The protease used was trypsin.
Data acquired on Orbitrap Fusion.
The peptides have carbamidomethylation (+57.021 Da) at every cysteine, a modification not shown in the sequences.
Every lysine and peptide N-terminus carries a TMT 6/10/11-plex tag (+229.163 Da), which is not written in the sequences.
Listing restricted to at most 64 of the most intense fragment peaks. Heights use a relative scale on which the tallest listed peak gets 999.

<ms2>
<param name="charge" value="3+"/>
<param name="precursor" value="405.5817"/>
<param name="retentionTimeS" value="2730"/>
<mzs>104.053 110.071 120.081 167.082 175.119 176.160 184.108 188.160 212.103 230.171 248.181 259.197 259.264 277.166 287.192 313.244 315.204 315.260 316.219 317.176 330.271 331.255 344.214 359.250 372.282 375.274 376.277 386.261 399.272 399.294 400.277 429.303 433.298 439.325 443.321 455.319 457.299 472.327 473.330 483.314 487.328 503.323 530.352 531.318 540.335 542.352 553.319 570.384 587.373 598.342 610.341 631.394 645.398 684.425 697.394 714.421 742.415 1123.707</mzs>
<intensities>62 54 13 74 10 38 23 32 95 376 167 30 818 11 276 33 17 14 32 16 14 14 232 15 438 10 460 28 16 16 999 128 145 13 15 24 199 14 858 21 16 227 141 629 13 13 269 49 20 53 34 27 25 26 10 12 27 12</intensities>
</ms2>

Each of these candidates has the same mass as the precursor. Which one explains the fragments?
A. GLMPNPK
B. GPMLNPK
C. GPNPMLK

Choose A, GLMPNPK.

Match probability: 0.99
Peak annotations: imm. M = 104.053, int PN-CO = 184.108, int PN = 212.103, tag ion = 230.171, a1 = 259.197, b1 = 287.192, y1-NH3 = 359.250, a2 = 372.282, y1 = 376.277, b2 = 400.277, y2-H2O = 455.319, y2 = 473.330, a3 = 503.323, b3 = 531.318, y3 = 587.373, y4 = 684.425, a5 = 714.421, b5 = 742.415